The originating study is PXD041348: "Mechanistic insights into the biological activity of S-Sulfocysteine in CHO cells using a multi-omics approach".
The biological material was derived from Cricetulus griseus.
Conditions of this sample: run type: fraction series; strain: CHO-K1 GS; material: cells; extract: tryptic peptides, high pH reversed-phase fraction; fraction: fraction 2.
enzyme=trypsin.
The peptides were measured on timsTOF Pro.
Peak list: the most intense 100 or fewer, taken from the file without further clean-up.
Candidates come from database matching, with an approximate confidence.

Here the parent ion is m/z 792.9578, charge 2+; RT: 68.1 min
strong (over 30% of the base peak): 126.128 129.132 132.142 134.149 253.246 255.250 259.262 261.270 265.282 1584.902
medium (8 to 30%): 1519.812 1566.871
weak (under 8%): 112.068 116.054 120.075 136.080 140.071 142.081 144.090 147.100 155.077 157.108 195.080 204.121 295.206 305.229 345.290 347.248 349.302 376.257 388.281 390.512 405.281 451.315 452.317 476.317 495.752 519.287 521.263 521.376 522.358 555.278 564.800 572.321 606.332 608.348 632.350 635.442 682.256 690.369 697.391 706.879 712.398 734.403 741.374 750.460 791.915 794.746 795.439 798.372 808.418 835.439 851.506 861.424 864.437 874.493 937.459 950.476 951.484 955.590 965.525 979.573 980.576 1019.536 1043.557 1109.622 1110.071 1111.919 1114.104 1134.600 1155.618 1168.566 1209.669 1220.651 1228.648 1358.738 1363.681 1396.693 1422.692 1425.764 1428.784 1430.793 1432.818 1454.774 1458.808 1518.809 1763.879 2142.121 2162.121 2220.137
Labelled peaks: 451.315 (y1 +K(tmtpro)); 522.358 (y2 +A); 635.442 (y3 +L); 750.460 (y4 +D); 851.506 (y5 +T); 979.573 (y6 +Q); 1209.669 (y8 +TE); 376.257 (b1 +(tmtpro)-A); 606.332 (b3 +TE); 734.403 (b4 +Q); 835.439 (b5 +T); 950.476 (b6 +D); 1134.600 (b8 +LA); 1584.902 (parent); 126.128 (reporter ion); 129.132 (reporter ion); 132.142 (reporter ion); 134.149 (reporter ion); 951.484 (b6 M+1); 980.576 (y6 M+1)
Possible sequences:
* (tmtpro)-ATEQTDLAK(tmtpro): strong
Modifications: a TMTpro tag on the N-terminus and a TMTpro tag on K9 | Elemental formula: C56[13C]14H119N13[15N]4O23 | Calculated monoisotopic mass: 1583.9016 Da | Bond coverage: 7 of 8 | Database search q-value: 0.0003 | Neutral mass: 1583.901 Da | Residues whose order the peaks leave open: T2-E3